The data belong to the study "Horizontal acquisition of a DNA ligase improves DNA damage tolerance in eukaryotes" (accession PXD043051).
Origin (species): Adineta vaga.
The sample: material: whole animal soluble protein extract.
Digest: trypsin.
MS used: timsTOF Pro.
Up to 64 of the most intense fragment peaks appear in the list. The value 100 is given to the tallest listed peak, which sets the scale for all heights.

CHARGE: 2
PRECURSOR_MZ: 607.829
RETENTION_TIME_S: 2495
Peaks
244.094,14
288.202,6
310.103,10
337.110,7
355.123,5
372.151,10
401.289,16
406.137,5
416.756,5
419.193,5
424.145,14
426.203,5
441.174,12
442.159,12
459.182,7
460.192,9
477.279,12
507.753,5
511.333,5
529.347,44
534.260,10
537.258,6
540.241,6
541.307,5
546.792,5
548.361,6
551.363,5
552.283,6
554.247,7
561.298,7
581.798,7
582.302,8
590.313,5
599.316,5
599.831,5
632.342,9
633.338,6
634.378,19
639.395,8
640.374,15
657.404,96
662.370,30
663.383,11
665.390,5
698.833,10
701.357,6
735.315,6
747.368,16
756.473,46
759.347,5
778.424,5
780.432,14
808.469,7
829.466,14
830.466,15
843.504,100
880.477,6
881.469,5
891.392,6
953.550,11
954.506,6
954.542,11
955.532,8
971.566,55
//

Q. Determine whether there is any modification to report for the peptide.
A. No, there is none to report.

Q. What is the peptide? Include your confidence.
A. {"DQQSVQQLLR": "99%"}

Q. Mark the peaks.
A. y2 +LR (288.202), y3 +L (401.289), y4 +Q (529.347), y5 +Q (657.404), y6 +V (756.473), y7 +S (843.504), y8 +Q (971.566), b2 +DQ (244.094), b3 +Q (372.151), b4 +S (459.182), y4-18 (511.333), y5-17 (640.374), y8-18 (953.550), y8-17 (954.542), y8-18^2+ (477.279), y9-18^2+ (541.307), b3-17 (355.123), b4-18 (441.174), b4-17 (442.159), b5-18 (540.241), prec-17^2+ (599.316)

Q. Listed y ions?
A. y2, y3, y4, y5, y6, y7 and y8.

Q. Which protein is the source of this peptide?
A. Spectrin beta chain (EDS130_LOCUS7633, A0A813WL55, Adineta ricciae), residues 1915 to 1924 (shared; other genes: 16).

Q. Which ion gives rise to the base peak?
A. The ion at m/z 843.504 is y7, corresponding to the last 7 residues (SVQQLLR), charge 1+.